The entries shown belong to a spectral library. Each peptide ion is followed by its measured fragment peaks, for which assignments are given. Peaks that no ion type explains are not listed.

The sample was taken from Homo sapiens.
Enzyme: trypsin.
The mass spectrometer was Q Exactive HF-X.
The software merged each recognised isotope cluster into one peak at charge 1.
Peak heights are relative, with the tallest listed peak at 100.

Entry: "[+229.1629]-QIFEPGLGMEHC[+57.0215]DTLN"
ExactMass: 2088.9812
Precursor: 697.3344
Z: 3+
MZ: [101.071,102.055,110.071,120.081,133.061,155.081,230.170,277.118,330.233,358.229,443.318,471.313,618.380,719.427,747.424,901.498,1071.604,1331.686,1743.802]
ab: [13,20,99,86,100,21,98,14,14,68,14,68,44,18,96,30,14,14,16]
label: ["immonium Q","immonium E","immonium H","immonium F","y1","internal PG","tag ion","internal FE","a1","b1","a2","b2","b3","a4","b4","b6","b8","b10","b13"]
Estimated confidence: 0.99

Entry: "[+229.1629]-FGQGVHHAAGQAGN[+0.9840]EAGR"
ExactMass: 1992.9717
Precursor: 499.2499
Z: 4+
MZ: [101.071,102.055,110.071,158.092,175.119,230.170,232.141,303.178,432.220,547.247,604.269,619.343,718.410,855.469,964.534,992.528,1063.565,1134.603,1191.623]
ab: [25,27,100,23,95,85,21,58,45,27,43,20,30,78,30,70,70,29,39]
label: ["immonium Q","immonium E","immonium H","y1-NH3","y1","tag ion","y2","y3","y4","y5","y6","b4","b5","b6","a7","b7","b8","b9","b10"]
Estimated confidence: 0.99

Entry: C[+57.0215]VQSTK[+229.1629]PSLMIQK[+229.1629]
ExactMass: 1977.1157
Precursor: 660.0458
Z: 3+
MZ: [101.071,133.043,230.170,232.112,260.107,298.176,376.276,388.165,487.308,504.335,546.346,617.419,674.404,748.461,1045.628,1402.887,1503.935,1590.969,1702.006,1719.025]
ab: [8,13,100,98,25,10,33,10,10,39,10,23,15,19,34,10,10,24,10,18]
label: ["immonium Q","a1","tag ion","a2","b2","internal PSL","y1","b3","y2-NH3","y2","internal STK[+229.1629]","y3","internal QSTK[+229.1629]","y4","y7","y8","y9","y10","y11-NH3","y11"]
Estimated confidence: 0.99

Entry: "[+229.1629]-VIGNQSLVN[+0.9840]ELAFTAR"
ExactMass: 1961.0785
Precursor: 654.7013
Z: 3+
MZ: [101.071,120.081,175.119,230.170,329.239,442.323,494.271,499.344,565.310,613.387,678.394,741.446,807.437,810.468,828.479,922.463,1021.532]
ab: [15,76,41,92,44,62,17,37,19,76,35,35,38,93,46,100,52]
label: ["immonium Q","immonium F","y1","tag ion","b1","b2","y4","b3","y5","b4","y6","b5","y7","b6-H2O","b6","y8","y9"]
Estimated confidence: 0.99